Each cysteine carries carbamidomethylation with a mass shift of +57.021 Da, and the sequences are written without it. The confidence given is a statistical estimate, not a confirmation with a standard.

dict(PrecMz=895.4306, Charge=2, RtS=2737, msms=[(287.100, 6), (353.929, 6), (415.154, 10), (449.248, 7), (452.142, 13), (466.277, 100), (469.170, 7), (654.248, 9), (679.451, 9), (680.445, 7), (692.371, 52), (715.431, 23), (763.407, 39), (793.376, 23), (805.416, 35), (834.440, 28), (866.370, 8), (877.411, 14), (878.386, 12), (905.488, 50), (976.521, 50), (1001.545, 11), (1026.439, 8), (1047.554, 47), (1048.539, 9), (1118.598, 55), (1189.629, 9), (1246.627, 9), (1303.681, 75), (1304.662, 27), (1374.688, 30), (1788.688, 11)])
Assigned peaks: y4 = 466.277; y6 = 692.371; y7 = 763.407; y8 = 834.440; y9 = 905.488; y10 = 976.521; y11 = 1047.554; y12 = 1118.598; y13 = 1189.629; y15 = 1303.681; y16 = 1374.688; b3 = 287.100; b4 = 415.154; y4-17 = 449.248; b5-17 = 469.170; b8-17 = 654.248; b11-18 = 866.370
Possible peptides:
* GDNQAGGAAAAAAAPEPPPR isolated at M+1 (favoured)
* GDNQ[+0.9840]AGGAAAAAAAPEPPPR (outside chance)
Protein's organism: Homo sapiens | Precursor neutral mass: 1788.847 Da (M+1 peak)

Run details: This sample is of Homo sapiens origin. Conditions of this sample: run type: fraction series; material: cell lysate tryptic digest; method: 2D SCX-RP UHPLC-MS/MS, long gradients; fraction: SCX 20 mM salt step. The digest was prepared with trypsin. Fragmentation by HCD.